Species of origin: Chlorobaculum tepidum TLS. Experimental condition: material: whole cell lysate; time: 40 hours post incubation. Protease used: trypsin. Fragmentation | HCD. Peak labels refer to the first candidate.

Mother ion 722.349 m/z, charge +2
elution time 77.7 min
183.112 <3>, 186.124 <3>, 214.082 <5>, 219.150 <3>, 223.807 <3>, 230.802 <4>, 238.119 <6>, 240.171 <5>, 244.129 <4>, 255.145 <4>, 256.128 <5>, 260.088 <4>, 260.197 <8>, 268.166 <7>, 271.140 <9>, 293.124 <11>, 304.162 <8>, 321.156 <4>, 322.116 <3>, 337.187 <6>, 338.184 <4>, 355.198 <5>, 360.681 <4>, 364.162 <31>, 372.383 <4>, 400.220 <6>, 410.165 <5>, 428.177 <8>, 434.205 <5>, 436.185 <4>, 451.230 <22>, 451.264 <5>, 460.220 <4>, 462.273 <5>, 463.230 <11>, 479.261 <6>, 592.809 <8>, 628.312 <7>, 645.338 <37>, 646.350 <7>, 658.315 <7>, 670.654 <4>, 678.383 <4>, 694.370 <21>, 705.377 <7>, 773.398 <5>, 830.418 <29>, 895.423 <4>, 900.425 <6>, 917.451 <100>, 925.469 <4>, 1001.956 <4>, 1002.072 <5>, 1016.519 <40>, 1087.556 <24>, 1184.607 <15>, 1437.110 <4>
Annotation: 304.162: y2+ +ER; 645.338: y5+ +PML; 773.398: y6+ +Q; 830.418: y7+ +G; 917.451: y8+ +S; 1016.519: y9+ +V; 1087.556: y10+ +A; 1184.607: y11+ +P; 592.809: y11++; 260.088: b3+ +DGS; 428.177: b5+ +PA; 400.220: y3-NH3+; 628.312: y5-NH3+; 900.425: y8-NH3+; 410.165: b5-H2O+; 238.119: int(SPA-H2O); 244.129: int(VSG); 256.128: int(SPA); 268.166: int(PAV); 355.198: int(SPAV)
Possible peptides: {"DGSPAVSGQPMLER": "firm, 99%"}
Chemical formula: C59H98N18O22S; Calculated monoisotopic mass: 1442.6824 Da; Explained intensity: 57%; Backbone bonds with an ion: 8 of 13; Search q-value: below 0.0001; Source protein: Isochorismate synthase MenF (menF, Q8KBE9); Observed mass: 1442.683 Da; Order taken from the database: D1-S3, P10-L12, E13-R14